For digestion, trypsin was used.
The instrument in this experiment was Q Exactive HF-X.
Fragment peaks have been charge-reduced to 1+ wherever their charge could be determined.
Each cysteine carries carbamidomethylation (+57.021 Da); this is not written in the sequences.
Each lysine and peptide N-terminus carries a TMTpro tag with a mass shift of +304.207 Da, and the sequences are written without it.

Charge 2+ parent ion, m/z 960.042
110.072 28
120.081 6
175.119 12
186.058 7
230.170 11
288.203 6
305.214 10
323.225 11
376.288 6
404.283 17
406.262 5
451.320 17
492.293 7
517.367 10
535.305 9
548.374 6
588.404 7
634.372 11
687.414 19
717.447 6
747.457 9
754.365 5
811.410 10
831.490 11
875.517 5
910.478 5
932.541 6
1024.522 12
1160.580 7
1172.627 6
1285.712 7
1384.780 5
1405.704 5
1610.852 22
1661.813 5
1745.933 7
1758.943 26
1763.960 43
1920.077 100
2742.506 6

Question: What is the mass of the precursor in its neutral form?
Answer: That works out to 1918.069 Da: (m/z − 1.00728) × 2.

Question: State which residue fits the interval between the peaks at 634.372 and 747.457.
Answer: A residue mass of 113.084, that of leucine or isoleucine (L/I), matches the observed gap of 113.085.

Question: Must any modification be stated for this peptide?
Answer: No modifications to list.

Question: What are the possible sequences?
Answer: TEVIQLEDTLAQVR - 99%

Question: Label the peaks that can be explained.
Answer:
y1 175.119
cleaved tag 305.214
b1 406.262
b2 535.305
b3 634.372
y6 687.414
b4 747.457
b5 875.517
y10 1172.627
y11 1285.712
y12 1384.780

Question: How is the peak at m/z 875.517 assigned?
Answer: m/z 875.517 is assigned as b5, that is, the first 5 residues (TEVIQ), charge 1+.

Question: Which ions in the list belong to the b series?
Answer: b1, b2, b3, b4 and b5.

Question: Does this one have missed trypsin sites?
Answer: Missed sites: 0.

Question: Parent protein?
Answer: E3 ubiquitin protein ligase (RNF40, A0A9F2R1X0), residues 448 to 461; it is shared, with other genes numbering 1.